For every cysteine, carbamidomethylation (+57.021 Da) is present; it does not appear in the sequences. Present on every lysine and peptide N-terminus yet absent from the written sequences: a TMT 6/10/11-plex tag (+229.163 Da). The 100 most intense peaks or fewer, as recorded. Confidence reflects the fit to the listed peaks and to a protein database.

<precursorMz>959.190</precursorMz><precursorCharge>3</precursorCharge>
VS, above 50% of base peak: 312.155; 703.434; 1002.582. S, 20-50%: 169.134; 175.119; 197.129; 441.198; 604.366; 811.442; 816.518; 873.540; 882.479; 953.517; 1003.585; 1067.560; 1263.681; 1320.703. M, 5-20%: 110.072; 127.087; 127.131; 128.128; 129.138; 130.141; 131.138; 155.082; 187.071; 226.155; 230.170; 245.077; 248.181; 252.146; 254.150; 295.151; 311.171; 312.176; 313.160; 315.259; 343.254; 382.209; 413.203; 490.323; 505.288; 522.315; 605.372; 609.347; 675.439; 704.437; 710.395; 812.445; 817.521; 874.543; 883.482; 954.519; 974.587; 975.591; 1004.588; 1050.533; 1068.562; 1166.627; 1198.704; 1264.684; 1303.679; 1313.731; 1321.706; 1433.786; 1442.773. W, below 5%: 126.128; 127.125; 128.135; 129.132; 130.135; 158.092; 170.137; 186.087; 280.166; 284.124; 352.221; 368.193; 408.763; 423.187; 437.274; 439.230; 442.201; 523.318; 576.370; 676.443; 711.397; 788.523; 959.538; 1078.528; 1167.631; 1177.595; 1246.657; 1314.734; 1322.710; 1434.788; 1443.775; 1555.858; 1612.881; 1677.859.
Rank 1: IFNVLGEPVDELGPVNAATTSPIHR
Match confidence: very high
Chemical formula: C126[13C]4H208N33[15N]O39
Protein: ATP synthase subunit beta (atpD, Q31KS4)
Position in protein: 100-124
Organism: Synechococcus elongatus
Precursor neutral mass: 2874.548 Da
Peak labels: 175.119 y1+, 522.315 y4+, 609.347 y5+, 710.395 y6+, 811.442 y7+, 882.479 y8+, 953.517 y9+, 1067.560 y10+, 1166.627 y11+, 1263.681 y12+, 1320.703 y13+, 1433.786 y14+, 1677.859 y16+, 343.254 b1+, 490.323 b2+, 604.366 b3+, 703.434 b4+, 816.518 b5+, 873.540 b6+, 1002.582 b7+, 1198.704 b9+, 1313.731 b10+, 1442.773 b11+, 1555.858 b12+, 1612.881 b13+, 158.092 y1-NH3+, 295.151 y2-NH3+, 505.288 y4-NH3+, 1050.533 y10-NH3+, 1246.657 y12-NH3+, 1303.679 y13-NH3+, 315.259 a1+, 576.370 a3+, 675.439 a4+, 788.523 a5+, 974.587 a7+, 127.087 internal-GP-CO, 155.082 internal-GP, 169.134 internal-PV-CO, 186.087 internal-NA, 187.071 internal-GE, 197.129 internal-PV, 245.077 internal-DE, 254.150 internal-GPV, 284.124 internal-GEP, 311.171 internal-PVN, 312.155 internal-PVD, 368.193 internal-GPVN, 382.209 internal-PVNA, 441.198 internal-EPVD, 110.072 H immonium, 230.170 intact tag, 126.128 reporter, 127.125 reporter, 127.131 reporter, 128.128 reporter, 128.135 reporter, 129.132 reporter, 129.138 reporter, 130.135 reporter, 130.141 reporter, 131.138 reporter, 170.137 internal-PV-CO isotope, 313.160 internal-PVD isotope, 442.201 internal-EPVD isotope, 523.318 y4+ isotope, 605.372 b3+ isotope, 676.443 a4+ isotope, 704.437 b4+ isotope, 711.397 y6+ isotope, 812.445 y7+ isotope, 817.521 b5+ isotope, 874.543 b6+ isotope, 883.482 y8+ isotope, 954.519 y9+ isotope, 975.591 a7+ isotope, 1003.585 b7+ isotope, 1004.588 b7+ 2nd isotope, 1068.562 y10+ isotope, 1167.631 y11+ isotope, 1264.684 y12+ isotope, 1314.734 b10+ isotope, 1321.706 y13+ isotope, 1322.710 y13+ 2nd isotope, 1434.788 y14+ isotope, 1443.775 b11+ isotope

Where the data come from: Source species: Synechococcus elongatus PCC 7942 = FACHB-805. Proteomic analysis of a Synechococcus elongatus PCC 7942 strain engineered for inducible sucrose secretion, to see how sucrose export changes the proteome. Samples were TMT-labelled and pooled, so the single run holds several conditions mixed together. Protein pellets digested with trypsin in ammonium bicarbonate/trifluoroethanol after TCEP/iodoacetamide; C18 StageTip cleanup; TMT labelling, pooled, SepPak cleanup; nanoLC C18 125 min gradient; Q Exactive HF-X, top-10 HCD. Sample details: strain: PCC 7942. Proteins were digested with trypsin.